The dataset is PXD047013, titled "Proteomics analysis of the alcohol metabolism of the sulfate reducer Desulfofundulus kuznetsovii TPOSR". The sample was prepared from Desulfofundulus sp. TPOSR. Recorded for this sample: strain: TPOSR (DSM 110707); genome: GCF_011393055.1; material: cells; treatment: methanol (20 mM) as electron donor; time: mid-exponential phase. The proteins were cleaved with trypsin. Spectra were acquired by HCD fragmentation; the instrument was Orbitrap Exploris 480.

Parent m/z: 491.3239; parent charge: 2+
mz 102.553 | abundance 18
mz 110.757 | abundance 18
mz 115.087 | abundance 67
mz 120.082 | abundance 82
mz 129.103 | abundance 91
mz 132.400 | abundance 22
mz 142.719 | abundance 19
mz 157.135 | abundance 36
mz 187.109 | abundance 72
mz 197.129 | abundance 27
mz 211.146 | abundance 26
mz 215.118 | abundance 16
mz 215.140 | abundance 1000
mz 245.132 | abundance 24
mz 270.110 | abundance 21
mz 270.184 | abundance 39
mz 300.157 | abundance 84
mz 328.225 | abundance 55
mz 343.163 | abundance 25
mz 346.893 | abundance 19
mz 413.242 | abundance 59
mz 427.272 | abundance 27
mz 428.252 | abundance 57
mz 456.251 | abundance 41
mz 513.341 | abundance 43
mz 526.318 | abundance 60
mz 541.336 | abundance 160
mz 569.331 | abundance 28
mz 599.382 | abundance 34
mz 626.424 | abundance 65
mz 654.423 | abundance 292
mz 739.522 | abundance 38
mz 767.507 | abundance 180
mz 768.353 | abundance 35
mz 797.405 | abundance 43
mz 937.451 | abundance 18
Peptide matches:
* IKGEIILPV (prob. 0.98)
Monoisotopic mass: 980.6270 Da
Precursor mass error: +6.3 ppm
Share of listed intensity explained: 70%
Neutral mass: 980.633 Da
Termini: one end was not made by the enzyme
Stretches of unproven order: I1-E4, P8-V9
Matched peaks: 197.129 y2-18 | 211.146 internal-LP | 215.140 y2 | 300.157 internal-GEI | 328.225 y3 | 413.242 internal-GEII | 428.252 b4 | 513.341 a5 | 541.336 b5 | 626.424 a6 | 654.423 b6 | 767.507 b7